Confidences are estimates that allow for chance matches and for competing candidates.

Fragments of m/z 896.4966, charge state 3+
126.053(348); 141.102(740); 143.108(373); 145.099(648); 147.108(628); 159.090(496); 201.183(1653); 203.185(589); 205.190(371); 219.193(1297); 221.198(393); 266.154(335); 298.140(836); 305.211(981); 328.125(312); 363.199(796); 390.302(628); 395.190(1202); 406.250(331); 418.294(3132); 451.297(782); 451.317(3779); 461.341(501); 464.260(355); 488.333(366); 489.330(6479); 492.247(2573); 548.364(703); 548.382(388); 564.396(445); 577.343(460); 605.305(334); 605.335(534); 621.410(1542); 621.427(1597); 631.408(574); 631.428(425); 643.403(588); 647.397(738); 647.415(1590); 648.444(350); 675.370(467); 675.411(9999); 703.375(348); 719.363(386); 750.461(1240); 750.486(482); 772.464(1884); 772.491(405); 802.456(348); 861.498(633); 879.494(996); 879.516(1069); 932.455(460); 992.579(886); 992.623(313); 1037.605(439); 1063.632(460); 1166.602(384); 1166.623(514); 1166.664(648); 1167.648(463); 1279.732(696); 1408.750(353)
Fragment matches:
y1 +K(itraq8)	451.317
y2 +I	564.396
y3 +G	621.427
y4 +E	750.461
y5 +E	879.516
y6 +L	992.579
y7 +A	1063.632
y12	1408.750
b1 +(itraq8)-I	418.294
b2 +A	489.330
b3 +W	675.411
b4 +P	772.464
b7 +PPA	1037.605
b8 +E	1166.664
b9 +L	1279.732
y5-H2O	861.498
a1	390.302
a2	461.341
a3	647.415
int(PAE)	298.140
int(PPPA)	363.199
int(PPAE)	395.190
int(PPPAE)	492.247
imm(W)	159.090
intact tag	305.211
Sequence: (itraq8)-IAWPPPAELGGSGSALEEGIK(itraq8)
Match confidence: confident, 99%
Modifications: an iTRAQ 8-plex tag on the N-terminus and an iTRAQ 8-plex tag on K21; Formula: C108[13C]14H195N29[15N]2O36; Precursor error: -4.2 ppm; Explained intensity: 67%; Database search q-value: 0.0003; Taxon: Mus musculus; Residues whose order the peaks leave open: P5-A7, G10-S14

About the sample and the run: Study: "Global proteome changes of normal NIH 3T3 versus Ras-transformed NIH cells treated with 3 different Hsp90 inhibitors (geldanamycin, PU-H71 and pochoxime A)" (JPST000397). The sample was prepared from Mus musculus. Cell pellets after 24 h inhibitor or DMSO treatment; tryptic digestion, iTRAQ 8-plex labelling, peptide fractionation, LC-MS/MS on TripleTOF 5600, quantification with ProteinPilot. Recorded for this sample: material: cultured fibroblast cells; time: 24 h treatment; medium: DMEM with 10% fetal bovine serum; mixed in run: normal NIH-3T3 and Ras-transformed NIH-3T3 cells treated with vehicle (DMSO), geldanamycin, PU-H71 or pochoxime A. Proteins were subjected to digestion with trypsin. Instrument for these spectra: TripleTOF 5600.